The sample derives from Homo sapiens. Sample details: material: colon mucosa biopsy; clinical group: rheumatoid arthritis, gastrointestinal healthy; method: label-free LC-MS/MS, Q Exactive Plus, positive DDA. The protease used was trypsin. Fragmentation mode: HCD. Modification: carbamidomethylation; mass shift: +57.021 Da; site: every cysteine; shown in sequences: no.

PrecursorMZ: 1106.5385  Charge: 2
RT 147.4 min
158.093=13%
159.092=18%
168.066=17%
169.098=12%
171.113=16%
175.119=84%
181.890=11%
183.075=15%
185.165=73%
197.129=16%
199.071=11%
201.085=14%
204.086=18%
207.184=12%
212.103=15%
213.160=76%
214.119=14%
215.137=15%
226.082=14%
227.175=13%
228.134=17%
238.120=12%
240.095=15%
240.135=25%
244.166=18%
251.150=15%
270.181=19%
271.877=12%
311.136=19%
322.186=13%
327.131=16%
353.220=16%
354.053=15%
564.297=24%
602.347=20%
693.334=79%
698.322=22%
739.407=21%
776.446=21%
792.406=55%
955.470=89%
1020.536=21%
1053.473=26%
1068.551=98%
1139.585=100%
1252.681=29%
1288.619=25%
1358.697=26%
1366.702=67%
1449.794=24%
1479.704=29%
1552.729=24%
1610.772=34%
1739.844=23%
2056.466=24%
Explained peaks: 175.12 y1 +R; 322.19 y2 +F; 564.30 y4 +NQ; 693.33 y5 +E; 792.41 y6 +V; 955.47 y7 +Y; 1068.55 y8 +L; 1139.59 y9 +A; 1252.68 y10 +L; 1366.70 y11 +N; 1610.77 y13 +DE; 201.09 b2 +EA; 158.09 y1-NH3; 183.08 b2-H2O; 240.10 b3-H2O; 327.13 b4-H2O; 698.32 b7-H2O; 228.13 internal NL
Call: EAGSQKDENLALYVENQFR with an M+1 precursor [0.90]
Modifications: none; Formula: C95H147N27O34; Calculated mass: 2210.0604 Da; Bond coverage: 12 of 18; Protein: Transferrin receptor protein 1 (TFRC, P02786); Position in protein: 156-174; Taxon: Homo sapiens; Precursor neutral mass: 2211.062 Da (M+1 peak); Stretches of unproven order: E1-A2, G3-K6, D7-E8, N16-Q17